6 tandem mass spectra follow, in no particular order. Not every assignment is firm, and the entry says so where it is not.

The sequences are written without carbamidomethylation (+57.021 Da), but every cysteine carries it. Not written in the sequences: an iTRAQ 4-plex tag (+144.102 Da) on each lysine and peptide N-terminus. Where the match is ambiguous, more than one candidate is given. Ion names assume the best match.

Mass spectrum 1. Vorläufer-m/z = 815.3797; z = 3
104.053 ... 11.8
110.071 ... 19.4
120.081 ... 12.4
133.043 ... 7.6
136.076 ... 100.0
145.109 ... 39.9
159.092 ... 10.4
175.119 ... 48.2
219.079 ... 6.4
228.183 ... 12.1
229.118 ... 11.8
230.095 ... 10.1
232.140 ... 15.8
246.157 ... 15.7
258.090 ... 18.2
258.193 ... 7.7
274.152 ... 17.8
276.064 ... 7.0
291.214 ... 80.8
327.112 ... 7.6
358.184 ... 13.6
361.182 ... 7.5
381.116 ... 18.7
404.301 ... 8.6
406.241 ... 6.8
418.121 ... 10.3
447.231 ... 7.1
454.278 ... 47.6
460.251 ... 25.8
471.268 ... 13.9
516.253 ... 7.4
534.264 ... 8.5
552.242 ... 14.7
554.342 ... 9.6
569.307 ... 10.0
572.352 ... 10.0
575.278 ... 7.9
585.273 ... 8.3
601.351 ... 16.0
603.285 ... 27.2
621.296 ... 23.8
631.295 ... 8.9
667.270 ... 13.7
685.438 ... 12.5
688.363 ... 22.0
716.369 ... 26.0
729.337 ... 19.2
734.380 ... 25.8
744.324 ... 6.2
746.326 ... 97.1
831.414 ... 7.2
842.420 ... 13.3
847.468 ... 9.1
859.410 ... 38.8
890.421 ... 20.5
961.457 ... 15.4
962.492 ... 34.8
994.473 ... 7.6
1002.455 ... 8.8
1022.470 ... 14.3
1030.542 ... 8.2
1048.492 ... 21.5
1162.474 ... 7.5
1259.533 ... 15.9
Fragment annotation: y1 +R = 175.119, y3 +AD = 361.182, y4 +V = 460.251, y5 +D = 575.278, y6 +L = 688.363, y8 +SD = 890.421, y9 +A = 961.457, y10 +S = 1048.492, b1 +S = 232.140, b3 +QS = 447.231, b4 +S = 534.264, b5 +S = 621.296, b6 +L = 734.380, b7 +L = 847.468, b8 +D = 962.492, b4-H2O = 516.253, b5-H2O = 603.285, b6-H2O = 716.369, immonium M = 104.053, cleaved tag = 145.109
Sequence: SQSSSLLDMGNMSASDLDVADR picked at isotope +1
Match confidence: 0.98
Other candidates: nothing close

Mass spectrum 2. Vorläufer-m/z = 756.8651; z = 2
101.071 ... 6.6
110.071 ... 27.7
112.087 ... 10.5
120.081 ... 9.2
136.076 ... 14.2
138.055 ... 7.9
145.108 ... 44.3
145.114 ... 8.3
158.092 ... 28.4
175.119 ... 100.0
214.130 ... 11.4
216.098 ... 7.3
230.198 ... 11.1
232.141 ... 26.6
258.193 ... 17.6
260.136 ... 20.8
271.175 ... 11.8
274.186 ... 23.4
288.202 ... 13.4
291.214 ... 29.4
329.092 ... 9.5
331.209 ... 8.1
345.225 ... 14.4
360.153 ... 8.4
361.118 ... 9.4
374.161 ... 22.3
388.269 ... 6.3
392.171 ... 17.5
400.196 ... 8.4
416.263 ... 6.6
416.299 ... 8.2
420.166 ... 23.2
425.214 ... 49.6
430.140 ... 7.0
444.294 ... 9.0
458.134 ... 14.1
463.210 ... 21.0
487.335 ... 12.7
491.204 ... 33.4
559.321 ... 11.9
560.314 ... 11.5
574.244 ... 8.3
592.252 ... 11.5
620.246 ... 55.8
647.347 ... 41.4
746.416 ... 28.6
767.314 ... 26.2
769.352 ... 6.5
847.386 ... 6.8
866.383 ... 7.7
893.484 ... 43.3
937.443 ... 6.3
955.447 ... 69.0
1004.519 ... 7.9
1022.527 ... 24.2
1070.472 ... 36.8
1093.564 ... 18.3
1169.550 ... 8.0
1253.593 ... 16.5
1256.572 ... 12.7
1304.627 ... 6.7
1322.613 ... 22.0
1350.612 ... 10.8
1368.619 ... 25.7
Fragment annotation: y1 +R = 175.119, y2 +L = 288.202, y3 +Q = 416.263, y5 +GS = 560.314, y6 +S = 647.347, y7 +V = 746.416, y8 +F = 893.484, y9 +E = 1022.527, y10 +A = 1093.564, y11 +C = 1253.593, b1 +S(fo) = 260.136, b2 +C = 420.166, b3 +A = 491.204, b4 +E = 620.246, b5 +F = 767.314, b6 +V = 866.383, y1-NH3 = 158.092, y2-NH3 = 271.175, y9-H2O = 1004.519, a1 = 232.141, a2 = 392.171, a3 = 463.210, a4 = 592.252, internal SQ = 216.098, internal SGSQ = 360.153, internal CAE = 361.118, immonium Q = 101.071, immonium R-NH3 = 112.087, immonium F = 120.081, cleaved tag = 145.108
Sequence: S(fo)CAEFVSGSQLR
Match confidence: 0.90
Other candidates: nothing close

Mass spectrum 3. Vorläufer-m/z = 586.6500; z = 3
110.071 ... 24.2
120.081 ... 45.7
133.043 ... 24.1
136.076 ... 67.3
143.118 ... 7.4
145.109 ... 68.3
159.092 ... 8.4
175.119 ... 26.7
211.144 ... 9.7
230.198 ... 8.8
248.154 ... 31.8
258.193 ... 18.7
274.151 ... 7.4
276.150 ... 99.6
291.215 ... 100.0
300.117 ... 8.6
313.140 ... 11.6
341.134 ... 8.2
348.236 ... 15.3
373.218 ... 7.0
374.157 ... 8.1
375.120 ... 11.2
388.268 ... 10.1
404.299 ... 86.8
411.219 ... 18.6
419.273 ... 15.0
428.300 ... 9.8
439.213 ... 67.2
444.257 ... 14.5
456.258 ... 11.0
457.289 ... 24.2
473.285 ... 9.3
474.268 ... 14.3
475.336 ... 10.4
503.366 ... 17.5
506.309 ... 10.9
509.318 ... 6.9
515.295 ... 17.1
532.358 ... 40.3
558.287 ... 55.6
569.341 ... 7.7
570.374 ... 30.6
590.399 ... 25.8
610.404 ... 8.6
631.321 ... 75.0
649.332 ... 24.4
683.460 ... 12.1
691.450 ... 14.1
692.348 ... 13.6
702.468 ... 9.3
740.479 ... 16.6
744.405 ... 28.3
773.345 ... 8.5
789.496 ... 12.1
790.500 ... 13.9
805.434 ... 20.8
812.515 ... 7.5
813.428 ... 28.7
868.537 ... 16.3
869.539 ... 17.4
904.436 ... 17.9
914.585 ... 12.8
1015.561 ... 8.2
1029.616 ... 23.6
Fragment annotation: y1 +K = 291.215, y2 +L = 404.299, y3 +V = 503.366, y4 +S = 590.399, y5 +T = 691.450, b1 +I = 258.193, b4 +EFD(-h2o) = 631.321, b5 +I = 744.405, b6 +C = 904.436, a1 = 230.198, a3 = 506.309, immonium F = 120.081, immonium C(cam) = 133.043, immonium Y = 136.076, cleaved tag = 145.109
Sequence: IEFD(-h2o)ICYTSVLK
Match confidence: 0.60
Other candidates: IE(-h2o)FDICYTSVLK, probability 0.25

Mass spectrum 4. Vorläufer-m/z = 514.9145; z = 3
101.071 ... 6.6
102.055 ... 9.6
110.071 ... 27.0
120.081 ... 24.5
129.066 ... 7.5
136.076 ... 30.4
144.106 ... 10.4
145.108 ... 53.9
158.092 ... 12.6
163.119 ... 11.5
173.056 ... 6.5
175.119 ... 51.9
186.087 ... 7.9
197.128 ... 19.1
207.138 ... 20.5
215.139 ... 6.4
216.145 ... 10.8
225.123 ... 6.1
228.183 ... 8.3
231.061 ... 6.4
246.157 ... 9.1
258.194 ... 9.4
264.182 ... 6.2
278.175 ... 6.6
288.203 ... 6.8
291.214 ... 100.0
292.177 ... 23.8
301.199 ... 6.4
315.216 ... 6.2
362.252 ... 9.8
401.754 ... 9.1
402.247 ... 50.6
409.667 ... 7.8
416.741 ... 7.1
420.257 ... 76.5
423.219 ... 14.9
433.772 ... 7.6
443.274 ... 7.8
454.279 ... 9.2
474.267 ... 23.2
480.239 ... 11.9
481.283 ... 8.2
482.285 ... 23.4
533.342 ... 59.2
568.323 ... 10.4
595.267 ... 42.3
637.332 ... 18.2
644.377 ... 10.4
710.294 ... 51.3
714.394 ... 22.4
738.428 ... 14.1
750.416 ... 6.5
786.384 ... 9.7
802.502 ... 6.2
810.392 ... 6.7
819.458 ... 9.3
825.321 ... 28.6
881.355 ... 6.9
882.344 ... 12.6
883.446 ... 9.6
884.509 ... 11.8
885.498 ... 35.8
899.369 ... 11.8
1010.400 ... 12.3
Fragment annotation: y1 +K = 291.214, y2 +E = 420.257, y3 +L = 533.342, b1 +F = 292.177, b2 +M = 423.219, b3 +G = 480.239, b4 +D = 595.267, b5 +D = 710.294, b6 +D = 825.321, b7 +G = 882.344, b8 +Q = 1010.400, y2-H2O = 402.247, y4-NH3 = 644.377, a1 = 264.182, internal GQ-CO = 158.092, internal GD = 173.056, internal GQ = 186.087, internal DD = 231.061, immonium Q = 101.071, immonium E = 102.055, immonium F = 120.081, cleaved tag = 145.108
Sequence: FMGDDDGQLEK
Match confidence: 0.99
Other candidates: nothing close

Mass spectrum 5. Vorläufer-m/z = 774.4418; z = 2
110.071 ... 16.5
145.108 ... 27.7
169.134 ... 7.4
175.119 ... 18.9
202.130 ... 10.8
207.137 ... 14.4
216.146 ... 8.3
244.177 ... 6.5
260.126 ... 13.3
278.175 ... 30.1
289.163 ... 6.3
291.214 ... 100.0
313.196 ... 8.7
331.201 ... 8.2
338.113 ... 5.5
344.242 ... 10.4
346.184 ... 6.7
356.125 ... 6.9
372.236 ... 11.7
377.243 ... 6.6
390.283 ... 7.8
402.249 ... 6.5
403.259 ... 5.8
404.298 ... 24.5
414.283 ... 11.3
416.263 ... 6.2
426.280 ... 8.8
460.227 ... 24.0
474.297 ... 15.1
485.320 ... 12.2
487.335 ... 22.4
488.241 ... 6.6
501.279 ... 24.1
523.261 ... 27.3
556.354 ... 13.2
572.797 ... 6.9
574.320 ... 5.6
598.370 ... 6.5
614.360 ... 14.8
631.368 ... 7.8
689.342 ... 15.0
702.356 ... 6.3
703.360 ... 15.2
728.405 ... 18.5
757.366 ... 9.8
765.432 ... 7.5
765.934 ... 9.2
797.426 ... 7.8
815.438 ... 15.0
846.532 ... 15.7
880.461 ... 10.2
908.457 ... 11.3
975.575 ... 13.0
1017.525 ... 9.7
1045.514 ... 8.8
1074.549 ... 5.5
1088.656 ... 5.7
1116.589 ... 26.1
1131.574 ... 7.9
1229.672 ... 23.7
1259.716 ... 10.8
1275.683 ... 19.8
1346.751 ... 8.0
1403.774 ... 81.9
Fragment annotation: nothing assigned
Sequence: unassigned

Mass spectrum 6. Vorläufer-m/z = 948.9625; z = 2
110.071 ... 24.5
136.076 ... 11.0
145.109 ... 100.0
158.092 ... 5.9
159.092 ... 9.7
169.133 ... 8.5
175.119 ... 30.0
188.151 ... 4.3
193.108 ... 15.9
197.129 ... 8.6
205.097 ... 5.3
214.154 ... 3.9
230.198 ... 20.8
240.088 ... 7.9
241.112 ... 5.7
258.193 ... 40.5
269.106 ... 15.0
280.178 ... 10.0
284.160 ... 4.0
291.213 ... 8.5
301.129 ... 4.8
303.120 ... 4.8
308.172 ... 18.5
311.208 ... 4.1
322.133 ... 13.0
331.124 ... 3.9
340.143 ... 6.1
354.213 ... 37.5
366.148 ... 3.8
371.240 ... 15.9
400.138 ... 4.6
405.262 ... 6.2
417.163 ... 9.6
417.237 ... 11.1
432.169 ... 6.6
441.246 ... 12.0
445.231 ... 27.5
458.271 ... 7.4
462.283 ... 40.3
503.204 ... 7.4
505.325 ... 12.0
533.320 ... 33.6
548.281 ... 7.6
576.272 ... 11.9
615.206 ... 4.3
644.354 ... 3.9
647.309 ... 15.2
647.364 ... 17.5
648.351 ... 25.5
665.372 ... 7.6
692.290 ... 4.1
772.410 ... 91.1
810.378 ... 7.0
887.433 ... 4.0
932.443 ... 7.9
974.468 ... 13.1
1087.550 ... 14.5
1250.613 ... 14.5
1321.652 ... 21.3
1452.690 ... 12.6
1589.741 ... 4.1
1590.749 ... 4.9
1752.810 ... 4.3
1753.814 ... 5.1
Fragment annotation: y1 +R = 175.119, y3 +PV = 371.240, y4 +S = 458.271, y5 +W = 644.354, y7 +GA = 772.410, y8 +D = 887.433, y9 +S = 974.468, y10 +L = 1087.550, y11 +Y = 1250.613, y12 +A = 1321.652, y13 +M = 1452.690, y14 +H = 1589.741, b1 +Y = 308.172, b2 +H = 445.231, b3 +M = 576.272, b4 +A = 647.309, b5 +Y = 810.378, y1-NH3 = 158.092, y3-NH3 = 354.213, y4-NH3 = 441.246, a1 = 280.178, a2 = 417.237, a3 = 548.281, internal PV-CO = 169.133, internal PV = 197.129, internal HM-CO = 241.112, internal HM = 269.106, internal SPV = 284.160, internal SDGA = 331.124, internal HMA = 340.143, internal MAY = 366.148, internal HMAY = 503.204, immonium H = 110.071, immonium Y = 136.076, immonium W = 159.092, cleaved tag = 145.109, y14 13C = 1590.749
Sequence: YHMAYLSDGAWSPVR
Match confidence: 0.99
Other candidates: nothing close

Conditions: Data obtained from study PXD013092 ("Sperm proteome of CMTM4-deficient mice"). Sample source (organism): Mus musculus. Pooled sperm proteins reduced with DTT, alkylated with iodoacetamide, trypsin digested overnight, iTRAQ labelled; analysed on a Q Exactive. Conditions of this sample: material: sperm; itraq mix: Cmtm4 knockout and wild type. Proteins were subjected to digestion with trypsin. Spectra were acquired on Q Exactive.